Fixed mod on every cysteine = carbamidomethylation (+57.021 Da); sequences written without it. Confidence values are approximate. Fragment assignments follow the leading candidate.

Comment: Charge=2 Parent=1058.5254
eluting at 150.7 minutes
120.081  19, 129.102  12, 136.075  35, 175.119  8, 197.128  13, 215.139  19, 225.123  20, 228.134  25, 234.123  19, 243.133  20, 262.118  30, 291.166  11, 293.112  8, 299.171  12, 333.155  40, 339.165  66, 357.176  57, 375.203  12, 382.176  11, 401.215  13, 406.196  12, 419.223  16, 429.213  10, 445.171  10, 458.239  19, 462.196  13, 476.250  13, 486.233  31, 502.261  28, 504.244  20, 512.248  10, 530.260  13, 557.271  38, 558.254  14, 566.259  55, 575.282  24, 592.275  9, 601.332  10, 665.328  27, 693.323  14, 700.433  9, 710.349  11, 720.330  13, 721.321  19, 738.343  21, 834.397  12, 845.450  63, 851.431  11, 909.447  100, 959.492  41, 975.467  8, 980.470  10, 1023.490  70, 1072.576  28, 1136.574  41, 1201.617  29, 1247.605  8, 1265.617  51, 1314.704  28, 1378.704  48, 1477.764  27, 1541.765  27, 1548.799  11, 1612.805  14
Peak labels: y3 291.17, y4 419.22, y5 566.26, y6 665.33, y8 909.45, y9 1023.49, y9(2+) 512.25, y10 1136.57, y11 1265.62, y12 1378.70, y13 1541.77, y14 1612.81, b2 243.13, b3 357.18, b4 504.24, b5 575.28, b6 738.34, b7 851.43, b8 980.47, y1-H2O 129.10, y4-H2O 401.22, y5-CH4SO 502.26, y6-CH4SO 601.33, y8-CH4SO 845.45, y9-CH4SO 959.49, y10-CH4SO 1072.58, y11-CH4SO 1201.62, y11-H2O 1247.61, y12-CH4SO 1314.70, y13-CH4SO 1477.76, y14-CH4SO 1548.80, b2-H2O 225.12, b3-H2O 339.17, b4-H2O 486.23, b5-H2O 557.27, b5-NH3 558.25, b6-H2O 720.33, b6-NH3 721.32, b7-NH3 834.40, a2 215.14, a4 476.25, a6 710.35, internal LN 228.13, internal NF-CO 234.12, internal NF 262.12, internal NFA 333.16, internal LNF 375.20, internal FAY 382.18, internal YLE 406.20, internal NPFV 458.24, Imm-F 120.08, Imm-Y 136.08
Call: ELNFAYLEINPFVM[Oxidation]QGSK - very high, 99%
PTMs: oxidation on M14; Molecular formula: C97H146N22O29S; Share of listed intensity explained: 92%; Residues whose order the peaks leave open: E1-L2, P11-F12, G16-K18

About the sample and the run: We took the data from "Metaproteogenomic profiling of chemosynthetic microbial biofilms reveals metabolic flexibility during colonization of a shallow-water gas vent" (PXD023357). Experimental condition: organism: microbial mat metagenome (Epsilon- and Gammaproteobacteria); material: filamentous microbial biofilm; setting: shallow-water marine gas vent, about 3 m depth; extract: total protein, Laemmli buffer and urea, in-gel trypsin digest; method: label-free nanoLC-MS/MS, C18, Q Exactive HF, data-dependent acquisition. Digestion was done with trypsin.